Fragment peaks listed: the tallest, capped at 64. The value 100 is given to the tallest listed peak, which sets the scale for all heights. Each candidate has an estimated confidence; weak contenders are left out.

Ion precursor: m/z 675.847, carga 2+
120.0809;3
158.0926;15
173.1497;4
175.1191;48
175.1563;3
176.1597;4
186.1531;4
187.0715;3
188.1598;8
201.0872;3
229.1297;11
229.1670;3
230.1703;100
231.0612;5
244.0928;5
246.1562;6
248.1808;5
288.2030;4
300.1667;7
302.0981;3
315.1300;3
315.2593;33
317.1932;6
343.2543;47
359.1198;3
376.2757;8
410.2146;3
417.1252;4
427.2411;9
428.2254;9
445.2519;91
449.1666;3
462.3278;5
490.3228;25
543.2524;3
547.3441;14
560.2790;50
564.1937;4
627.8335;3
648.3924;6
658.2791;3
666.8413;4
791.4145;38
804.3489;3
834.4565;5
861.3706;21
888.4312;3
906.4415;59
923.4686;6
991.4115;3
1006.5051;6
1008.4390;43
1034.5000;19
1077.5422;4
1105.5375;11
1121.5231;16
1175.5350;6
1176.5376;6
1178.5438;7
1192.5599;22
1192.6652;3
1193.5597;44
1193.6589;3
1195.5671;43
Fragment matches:
- 120.0809: immonium F
- 158.0926: y1-NH3
- 175.1191: y1
- 187.0715: GE internal
- 229.1297: y2-NH3
- 230.1703: tag ion
- 231.0612: DD internal
- 244.0928: DQ internal
- 246.1562: y2
- 300.1667: y3-NH3
- 302.0981: GED internal
- 315.1300: DQA internal
- 315.2593: a1
- 317.1932: y3
- 343.2543: b1
- 359.1198: DDQ internal
- 417.1252: GEDD internal
- 427.2411: y4-H2O
- 428.2254: y4-NH3
- 445.2519: y4
- 449.1666: FGED internal
- 462.3278: a2
- 490.3228: b2
- 543.2524: y5-NH3
- 547.3441: b3
- 560.2790: y5
- 658.2791: y6-NH3
- 666.8413: p-H2O(2+)
- 791.4145: b5
- 804.3489: y7
- 861.3706: y8
- 888.4312: b6-H2O
- 906.4415: b6
- 991.4115: y9-NH3
- 1006.5051: a7
- 1008.4390: y9
- 1034.5000: b7
- 1077.5422: a8
- 1105.5375: b8
Best match: (tmt)-LFGEDDQAAR - 99%
Molecular formula: C55[13C]4H92N15[15N]O20
Share of listed intensity explained: 77%
Backbone bonds with an ion: 8 of 9
Protein's organism: Drosophila melanogaster
Neutral mass: 1349.679 Da
Order taken from the database: E4-D5

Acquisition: Species: Drosophila melanogaster. The sample: run type: fraction series; strain: w1118; material: thorax (skeletal muscle), male; mixed conditions: age 1 week and 8 weeks; fraction: 14. Enzymatic digestion was performed using trypsin. Spectra from Orbitrap Fusion, fragmentation method HCD.